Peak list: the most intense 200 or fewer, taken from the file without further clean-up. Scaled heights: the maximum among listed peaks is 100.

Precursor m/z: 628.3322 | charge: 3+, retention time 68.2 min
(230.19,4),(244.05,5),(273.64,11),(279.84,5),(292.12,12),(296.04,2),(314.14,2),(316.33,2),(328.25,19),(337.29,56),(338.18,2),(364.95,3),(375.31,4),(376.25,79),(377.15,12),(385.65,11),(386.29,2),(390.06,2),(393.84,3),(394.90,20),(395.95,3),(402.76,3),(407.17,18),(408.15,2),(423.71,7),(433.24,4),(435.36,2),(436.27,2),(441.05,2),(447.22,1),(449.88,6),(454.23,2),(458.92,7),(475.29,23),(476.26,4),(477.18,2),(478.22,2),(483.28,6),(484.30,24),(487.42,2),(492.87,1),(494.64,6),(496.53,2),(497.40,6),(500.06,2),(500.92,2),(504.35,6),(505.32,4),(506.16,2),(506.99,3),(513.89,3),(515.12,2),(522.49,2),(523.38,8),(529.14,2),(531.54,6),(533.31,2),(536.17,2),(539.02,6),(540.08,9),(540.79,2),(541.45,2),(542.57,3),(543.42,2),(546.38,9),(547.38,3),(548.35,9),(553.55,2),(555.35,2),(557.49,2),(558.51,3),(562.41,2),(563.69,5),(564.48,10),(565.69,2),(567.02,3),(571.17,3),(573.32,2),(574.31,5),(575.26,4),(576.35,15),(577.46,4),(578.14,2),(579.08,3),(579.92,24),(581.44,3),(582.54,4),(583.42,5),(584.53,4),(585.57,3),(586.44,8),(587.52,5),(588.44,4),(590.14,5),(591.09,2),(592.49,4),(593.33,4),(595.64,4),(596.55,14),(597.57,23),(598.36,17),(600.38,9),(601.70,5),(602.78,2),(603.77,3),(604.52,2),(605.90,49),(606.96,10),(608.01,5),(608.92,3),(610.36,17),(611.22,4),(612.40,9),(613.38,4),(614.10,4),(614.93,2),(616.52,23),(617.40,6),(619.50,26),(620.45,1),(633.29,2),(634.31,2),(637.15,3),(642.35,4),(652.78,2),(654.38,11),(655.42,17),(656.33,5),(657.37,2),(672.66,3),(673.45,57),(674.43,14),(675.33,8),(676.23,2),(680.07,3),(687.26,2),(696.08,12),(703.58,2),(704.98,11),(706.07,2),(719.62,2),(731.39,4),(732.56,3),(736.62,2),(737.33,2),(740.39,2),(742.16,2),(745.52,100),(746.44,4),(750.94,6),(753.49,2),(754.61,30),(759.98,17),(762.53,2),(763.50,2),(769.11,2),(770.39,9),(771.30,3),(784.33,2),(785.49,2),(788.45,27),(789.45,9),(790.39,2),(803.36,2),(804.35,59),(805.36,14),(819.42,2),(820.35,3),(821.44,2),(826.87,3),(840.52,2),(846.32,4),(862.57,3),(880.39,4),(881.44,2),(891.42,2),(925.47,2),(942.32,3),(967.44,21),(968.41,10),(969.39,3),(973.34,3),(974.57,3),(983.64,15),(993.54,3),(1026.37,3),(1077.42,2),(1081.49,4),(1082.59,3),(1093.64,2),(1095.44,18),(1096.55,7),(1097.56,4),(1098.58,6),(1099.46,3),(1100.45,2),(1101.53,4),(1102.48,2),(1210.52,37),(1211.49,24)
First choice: (tmt)-TNETEYQDPTVK(tmt) [99%]
Modified residues: a TMT 6/10/11-plex tag on the N-terminus and a TMT 6/10/11-plex tag on K12 | Elemental formula: C76[13C]8H133N17[15N]2O29 | Calculated monoisotopic mass: 1881.9726 Da | Bonds covered: 8 of 11
Identified fragments: y4 2+ (337.29), y1 (376.25), y1 isotope (377.15), y5 2+ (394.90), y2 (475.29), y2 isotope (476.26), b6 2+ (484.30), a3 (546.38), b7 2+ (548.35), b3 (574.31), y3 (576.35), y3 isotope (577.46), b8 2+ (605.90), b9 2+ (654.38), y9 2+ or y4-H2O (655.42), y4 (673.45), y4 isotope (674.43), b10 2+ (704.98), b11-H2O 2+ (745.52), b11 2+ (754.61), y5-H2O (770.39), y5-H2O isotope (771.30), y5 (788.45), y5 isotope (789.45), b5 (804.35), b5 isotope (805.36), b6 (967.44), b6 isotope (968.41), b7 (1095.44), b7 isotope (1096.55), b8 (1210.52), b8 isotope (1211.49)

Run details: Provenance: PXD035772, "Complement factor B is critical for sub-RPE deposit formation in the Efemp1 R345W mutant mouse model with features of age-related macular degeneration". The specimen is from Mus musculus. Enzymatic digestion was performed using trypsin. Instrument: Orbitrap Fusion Lumos (fragmentation by CID). Low-resolution MS/MS; allow 0.5 m/z on fragment masses.